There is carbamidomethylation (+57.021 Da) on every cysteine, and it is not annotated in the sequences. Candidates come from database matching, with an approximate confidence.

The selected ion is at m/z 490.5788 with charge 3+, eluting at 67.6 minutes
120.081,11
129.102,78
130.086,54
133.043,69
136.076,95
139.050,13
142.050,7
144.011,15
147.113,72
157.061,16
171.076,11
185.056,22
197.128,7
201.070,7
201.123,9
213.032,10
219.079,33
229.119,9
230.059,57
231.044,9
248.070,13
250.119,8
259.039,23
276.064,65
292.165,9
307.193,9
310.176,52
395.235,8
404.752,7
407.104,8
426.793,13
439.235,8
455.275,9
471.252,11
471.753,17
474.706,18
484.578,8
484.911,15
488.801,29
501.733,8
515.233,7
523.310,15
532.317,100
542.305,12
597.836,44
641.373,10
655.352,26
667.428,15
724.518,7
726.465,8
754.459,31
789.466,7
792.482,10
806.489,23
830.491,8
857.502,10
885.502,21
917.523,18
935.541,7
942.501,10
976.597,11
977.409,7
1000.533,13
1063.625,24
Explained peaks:
  147.113 y1 +K
  310.176 y2 +Y
  806.489 y6
  976.597 y8 +GL
  488.801 y8^2
  1063.625 y9 +S
  532.317 y9^2
  597.836 y10^2 +M
  655.352 y11^2 +D
  276.064 b2 +CD
  407.104 b3 +M
  474.706 b8^2
  129.102 y1-H2O
  130.086 y1-NH3
  292.165 y2-H2O
  789.466 y6-NH3
  395.235 y6-NH3^2
  523.310 y9-H2O^2
  515.233 b9-H2O^2
  133.043 a1
  248.070 a2
  484.578 parent-H2O^3
  201.070 int. MS-H2O
  219.079 int. MS
  455.275 int. GLQR
  136.076 imm. Y
Top candidate: CDMSGLQRVLYK (very high)
Mods: only the fixed ones; Elemental formula: C62H104N18O19S2; Monoisotopic mass: 1468.7167 Da; Mass error: -1.4 ppm; Intensity explained: 64%; Cleavages seen: 8 of 11; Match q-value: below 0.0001; From protein: ATP-dependent helicase brm (LOC113492515, A0A7E5VBY5); Location: 1100-1111; Precursor neutral mass: 1468.715 Da; Order taken from the database: G5-L6, Q7-R8, V9-L10

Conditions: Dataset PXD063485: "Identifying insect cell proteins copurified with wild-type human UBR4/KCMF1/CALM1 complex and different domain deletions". The sample is from Trichoplusia ni. Experimental condition: strain: High Five cells; material: purified recombinant human UBR4/KCMF1/CALM1 complex with copurified insect proteins; extract: HisTrap affinity and size-exclusion purification. Digestion was done with trypsin. Instrument used: Orbitrap Exploris 480. Fragmentation used: HCD.